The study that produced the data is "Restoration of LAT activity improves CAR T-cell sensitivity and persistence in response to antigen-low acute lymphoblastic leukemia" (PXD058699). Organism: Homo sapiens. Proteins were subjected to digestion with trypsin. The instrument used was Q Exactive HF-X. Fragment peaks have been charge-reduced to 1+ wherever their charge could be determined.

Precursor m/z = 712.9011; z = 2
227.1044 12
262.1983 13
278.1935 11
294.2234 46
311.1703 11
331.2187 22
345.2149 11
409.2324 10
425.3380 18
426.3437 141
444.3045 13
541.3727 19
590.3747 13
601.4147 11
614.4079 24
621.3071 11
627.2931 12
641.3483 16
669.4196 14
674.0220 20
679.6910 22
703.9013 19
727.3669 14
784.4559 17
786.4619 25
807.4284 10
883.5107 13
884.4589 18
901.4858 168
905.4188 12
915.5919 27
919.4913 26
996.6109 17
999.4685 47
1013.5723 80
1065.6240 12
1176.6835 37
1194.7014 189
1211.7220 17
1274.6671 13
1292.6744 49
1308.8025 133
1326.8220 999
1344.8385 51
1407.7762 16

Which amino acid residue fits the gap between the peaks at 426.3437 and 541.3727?
Peak-to-peak difference 115.0290; matches aspartate (D), residue mass 115.0269.

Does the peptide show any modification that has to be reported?
Yes. Modification(s): a heavy SILAC label on R1, phosphorylation on S3, a heavy SILAC label on R11 and a SILAC label on K12.

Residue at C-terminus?
Lysine, K.

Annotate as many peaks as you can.
y3 426.3437
y4 541.3727
y7 784.4559
y9 996.6109
b2 262.1983
b5 641.3483
b9 999.4685
b11 1274.6671
y10-98 1065.6240
b3-98 331.2187
b4-98 444.3045
b8-98 786.4619
b9-98 901.4858
b11-98 1176.6835
prec-18^2 703.9013

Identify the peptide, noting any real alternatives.
R(+6)VS(ph)LVGADDLR(+6)K(+4) (99%)

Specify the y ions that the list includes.
y3, y4, y7 and y9.

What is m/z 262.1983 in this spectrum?
The identity of the m/z 262.1983 peak is b2: the first 2 residues (RV), charge 1+.